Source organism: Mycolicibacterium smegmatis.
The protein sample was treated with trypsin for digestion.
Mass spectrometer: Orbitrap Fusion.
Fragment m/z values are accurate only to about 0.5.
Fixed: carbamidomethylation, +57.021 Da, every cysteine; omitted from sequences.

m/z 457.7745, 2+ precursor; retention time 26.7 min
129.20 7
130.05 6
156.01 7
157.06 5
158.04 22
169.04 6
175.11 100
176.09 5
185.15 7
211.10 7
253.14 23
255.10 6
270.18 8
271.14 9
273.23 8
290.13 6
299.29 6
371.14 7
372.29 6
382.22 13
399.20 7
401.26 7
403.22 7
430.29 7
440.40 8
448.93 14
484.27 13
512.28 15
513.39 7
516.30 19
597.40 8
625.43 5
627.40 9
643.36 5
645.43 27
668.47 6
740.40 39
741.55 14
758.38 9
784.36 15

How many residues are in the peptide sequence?
Residues: 7.

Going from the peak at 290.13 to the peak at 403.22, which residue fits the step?
Peak-to-peak difference 113.09; matches leucine or isoleucine (L/I), residue mass 113.08.

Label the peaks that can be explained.
158.04 y1-NH3, 175.11 y1, 253.14 b2-NH3, 270.18 b2, 290.13 y2, 371.14 a3, 382.22 b3-NH3, 399.20 b3, 401.26 y6++, 403.22 y3, 448.93 precursor-H2O++, 484.27 a4, 512.28 b4, 513.39 b4 iso1, 516.30 y4, 597.40 a5, 625.43 b5, 627.40 y5-H2O, 645.43 y5, 740.40 b6, 741.55 b6 iso1, 784.36 y6-NH3

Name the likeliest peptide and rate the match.
LRELIDR
Probability correct: 0.98

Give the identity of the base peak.
The ion at m/z 175.11 is y1, corresponding to the last residue (R), charge 1+.

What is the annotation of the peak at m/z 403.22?
m/z 403.22 represents y3, namely the last 3 residues (IDR), charge 1+.